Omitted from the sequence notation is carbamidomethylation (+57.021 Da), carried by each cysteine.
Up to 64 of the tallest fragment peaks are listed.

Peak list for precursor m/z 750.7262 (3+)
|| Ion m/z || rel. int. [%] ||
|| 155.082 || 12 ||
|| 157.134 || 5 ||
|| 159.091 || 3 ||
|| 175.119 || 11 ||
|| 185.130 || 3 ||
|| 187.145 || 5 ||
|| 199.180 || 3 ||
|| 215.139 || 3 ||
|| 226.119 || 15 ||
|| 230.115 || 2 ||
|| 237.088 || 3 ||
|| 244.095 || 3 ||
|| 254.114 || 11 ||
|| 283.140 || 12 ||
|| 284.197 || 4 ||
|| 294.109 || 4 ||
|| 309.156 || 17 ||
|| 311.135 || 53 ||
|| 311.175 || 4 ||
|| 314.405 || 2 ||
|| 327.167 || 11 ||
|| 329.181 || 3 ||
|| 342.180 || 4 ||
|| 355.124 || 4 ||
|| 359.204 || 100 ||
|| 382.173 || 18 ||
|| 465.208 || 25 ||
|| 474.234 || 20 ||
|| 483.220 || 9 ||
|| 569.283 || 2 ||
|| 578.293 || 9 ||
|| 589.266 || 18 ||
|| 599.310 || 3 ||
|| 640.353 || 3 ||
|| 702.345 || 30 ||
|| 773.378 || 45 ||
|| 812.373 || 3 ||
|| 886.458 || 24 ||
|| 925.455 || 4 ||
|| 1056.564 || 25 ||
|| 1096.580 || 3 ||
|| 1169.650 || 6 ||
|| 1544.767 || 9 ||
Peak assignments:
  175.119 y1
  359.204 y3
  474.234 y4
  589.266 y5
  702.345 y6
  773.378 y7
  886.458 y8
  1056.564 y10
  1169.650 y11
  254.114 b2
  311.135 b3
  382.173 b4
  483.220 b5
  342.180 y3-NH3
  237.088 b2-NH3
  294.109 b3-NH3
  465.208 b5-H2O
  578.293 b6-H2O
  226.119 a2
  283.140 a3
  155.082 int. PG
  157.134 int. LA-CO
  185.130 int. LA
  187.145 int. TL-CO
  215.139 int. TL
  230.115 int. GAT
  244.095 int. AGD
  284.197 int. ILG
  327.167 int. PGAT
Interpretation: (fo)-QPGATLEAGDILGILALDDPSR - 90%
Mods: formylation on the N-terminus; Formula: C97H160N26O35; Backbone bonds with an ion: 13 of 21; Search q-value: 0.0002; From protein: Biotin carboxylase (SMACR_09567, A0A8S8ZG96); Position in protein: 745-766

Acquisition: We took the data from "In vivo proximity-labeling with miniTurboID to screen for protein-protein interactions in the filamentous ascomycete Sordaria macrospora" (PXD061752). Species sampled: Sordaria macrospora. Experimental condition: material: mycelium, biotin affinity-enriched proteins; medium: Biomalt maize medium. The proteins underwent trypsin digestion. Spectra from Q Exactive HF. Peaks come from MaxQuant's processed lists, in which most multiply charged fragments are given as 1+.